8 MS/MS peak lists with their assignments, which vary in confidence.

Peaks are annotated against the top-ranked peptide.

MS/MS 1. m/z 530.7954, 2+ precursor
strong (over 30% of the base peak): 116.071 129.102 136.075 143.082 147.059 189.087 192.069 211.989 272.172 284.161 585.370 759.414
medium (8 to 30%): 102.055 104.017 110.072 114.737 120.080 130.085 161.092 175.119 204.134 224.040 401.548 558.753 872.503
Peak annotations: a2 at 161.092, y1 at 175.119, b2 at 189.087, y2 at 272.172, b3-H2O at 284.161, y5 at 585.370, y6 at 759.414, y7 at 872.503
Top candidate: STLC[+71.0371]SLLPR, 90%

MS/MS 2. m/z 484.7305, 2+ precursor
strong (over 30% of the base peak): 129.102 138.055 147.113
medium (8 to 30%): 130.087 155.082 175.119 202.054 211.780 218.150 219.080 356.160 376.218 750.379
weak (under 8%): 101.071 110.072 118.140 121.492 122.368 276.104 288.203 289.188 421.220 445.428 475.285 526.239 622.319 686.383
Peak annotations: Imm-Q at 101.071, y1-H2O at 129.102, y1-NH3 at 130.087, y1 at 147.113, b2-CH4SO at 155.082, y2 at 218.150, b2 at 219.080, y3 at 289.188, y4 at 376.218, y5 at 475.285, y6 at 622.319, y7-CH4SO at 686.383, y7 at 750.379
Top candidate: AM(+15.99)QM(+15.99)VSAAK, 99%
Bonds covered: 7 of 8

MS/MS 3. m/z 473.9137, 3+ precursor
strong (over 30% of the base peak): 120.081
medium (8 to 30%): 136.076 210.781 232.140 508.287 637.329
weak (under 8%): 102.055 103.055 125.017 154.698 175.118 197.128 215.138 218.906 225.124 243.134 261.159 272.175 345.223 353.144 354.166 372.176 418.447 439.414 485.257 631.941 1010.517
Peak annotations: Imm-E at 102.055, Imm-Y at 136.076, y1 at 175.118, y2 at 232.140, a2 at 272.175, y3 at 345.223, y4 at 508.287, y5 at 637.329
Top candidate: WLPDGTIEYLGR, 65% or WLPDGTIEYIGR, 25%
These differ only by I and L, which have the same mass.

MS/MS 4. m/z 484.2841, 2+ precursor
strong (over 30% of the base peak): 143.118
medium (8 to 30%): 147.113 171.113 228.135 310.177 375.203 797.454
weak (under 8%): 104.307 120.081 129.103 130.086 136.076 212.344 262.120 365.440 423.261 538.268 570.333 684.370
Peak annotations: Imm-F at 120.081, y1-H2O at 129.103, y1-NH3 at 130.086, Imm-Y at 136.076, a2 at 143.118, y1 at 147.113, b2 at 171.113, int LN at 228.135, int NF at 262.120, y2 at 310.177, int LNF at 375.203, y3 at 423.261, int NFLY at 538.268, y4 at 570.333, y5 at 684.370, y6 at 797.454
Top candidate: GILNFLYK, 99%
Bonds covered: 6 of 7

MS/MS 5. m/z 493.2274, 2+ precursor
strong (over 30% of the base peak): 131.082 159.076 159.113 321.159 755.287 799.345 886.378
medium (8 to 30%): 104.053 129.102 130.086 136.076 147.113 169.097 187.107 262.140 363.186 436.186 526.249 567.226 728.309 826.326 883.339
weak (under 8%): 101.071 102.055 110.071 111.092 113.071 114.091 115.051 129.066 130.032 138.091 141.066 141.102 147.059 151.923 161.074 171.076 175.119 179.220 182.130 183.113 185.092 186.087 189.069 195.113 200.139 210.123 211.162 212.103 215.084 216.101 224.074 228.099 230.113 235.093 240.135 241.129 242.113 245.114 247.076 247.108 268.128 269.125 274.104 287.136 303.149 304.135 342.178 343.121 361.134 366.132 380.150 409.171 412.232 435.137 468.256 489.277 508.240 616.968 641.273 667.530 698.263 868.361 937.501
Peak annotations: y1-H2O at 129.102, y1-NH3 at 130.086, Imm-Y at 136.076, y1 at 147.113, a2 at 159.113, b2-H2O at 169.097, b2 at 187.107, b3-H2O at 240.135, y2-NH3 at 245.114, y2 at 262.140, int ASD at 274.104, int SASD at 361.134, y3 at 363.186, int SDY at 366.132, y4-H2O at 508.240, y4 at 526.249, y5 at 641.273, y6 at 728.309, y7 at 799.345, y8-H2O at 868.361, y8 at 886.378
Top candidate: VSASDYTDK, 99%
Bonds covered: 8 of 8

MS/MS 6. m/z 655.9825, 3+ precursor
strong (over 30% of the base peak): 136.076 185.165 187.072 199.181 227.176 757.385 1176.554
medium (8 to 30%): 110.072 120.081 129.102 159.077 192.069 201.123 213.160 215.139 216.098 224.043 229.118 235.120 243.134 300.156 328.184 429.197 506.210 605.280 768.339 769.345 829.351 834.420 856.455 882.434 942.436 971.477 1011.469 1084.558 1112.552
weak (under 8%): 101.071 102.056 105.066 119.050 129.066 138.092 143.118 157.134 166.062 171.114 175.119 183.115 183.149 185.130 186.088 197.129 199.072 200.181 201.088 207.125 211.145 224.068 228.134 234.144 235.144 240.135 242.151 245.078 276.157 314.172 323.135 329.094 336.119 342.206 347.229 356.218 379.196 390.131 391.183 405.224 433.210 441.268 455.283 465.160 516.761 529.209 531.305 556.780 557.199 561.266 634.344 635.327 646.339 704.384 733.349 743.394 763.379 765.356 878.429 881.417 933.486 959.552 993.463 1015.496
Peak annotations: Imm-E at 102.056, Imm-H at 110.072, Imm-F at 120.081, Imm-Y at 136.076, y1 at 175.119, a2 at 185.165, b2 at 213.160, int DYG at 336.119, b3 at 342.206, y3-CH4SO at 405.224, int EDYG at 465.160, y7-CH4SO at 765.356, y7 at 829.351, y8 at 942.436, y9-CH4SO at 1015.496, y10-CH4SO at 1112.552, y10 at 1176.554
Top candidate: IVEDYGIPHISTGDM(+15.99)FR, 90%
Bonds covered: 6 of 16

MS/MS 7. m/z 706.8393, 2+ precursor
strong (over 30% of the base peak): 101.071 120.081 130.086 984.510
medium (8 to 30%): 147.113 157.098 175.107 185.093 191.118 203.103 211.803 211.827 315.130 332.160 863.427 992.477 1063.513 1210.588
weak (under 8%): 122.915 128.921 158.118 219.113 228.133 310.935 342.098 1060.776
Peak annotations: Imm-Q at 101.071, Imm-F at 120.081, y1-NH3 at 130.086, y1 at 147.113, a2 at 175.107, b2-H2O at 185.093, int FA-CO at 191.118, b2 at 203.103, int FA at 219.113, b3-H2O at 332.160, y7 at 863.427, y8 at 992.477, y9 at 1063.513, y10 at 1210.588
Top candidate: TTFAETC[+71.0371]LQAEK, 90%

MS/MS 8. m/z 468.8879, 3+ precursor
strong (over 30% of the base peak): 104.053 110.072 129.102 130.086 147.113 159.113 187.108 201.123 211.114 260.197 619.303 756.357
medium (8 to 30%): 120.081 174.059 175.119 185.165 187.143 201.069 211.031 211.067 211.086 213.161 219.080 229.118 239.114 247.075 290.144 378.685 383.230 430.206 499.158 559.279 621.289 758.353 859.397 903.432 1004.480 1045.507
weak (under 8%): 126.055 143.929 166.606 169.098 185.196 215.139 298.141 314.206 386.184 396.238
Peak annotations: Imm-M at 104.053, Imm-H at 110.072, y1-H2O at 129.102, y1-NH3 at 130.086, y1 at 147.113, a2 at 219.080, b2 at 247.075, y2 at 260.197, y7(2+) at 430.206, int HMDD at 499.158, y5 at 621.289, y6 at 758.353, y7 at 859.397, y9 at 1045.507
Top candidate: MDLSVTHMDDLK, 99%
Bonds covered: 7 of 11

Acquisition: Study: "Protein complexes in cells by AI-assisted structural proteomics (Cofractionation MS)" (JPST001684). The sample was sourced from Bacillus subtilis subsp. subtilis str. 168. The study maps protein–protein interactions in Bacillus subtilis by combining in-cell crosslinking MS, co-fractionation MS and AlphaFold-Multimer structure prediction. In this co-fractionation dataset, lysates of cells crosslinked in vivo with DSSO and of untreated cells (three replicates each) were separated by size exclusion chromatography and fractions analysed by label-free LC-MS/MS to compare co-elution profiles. Protease for the digest: trypsin. What were the spectra measured on? Q Exactive.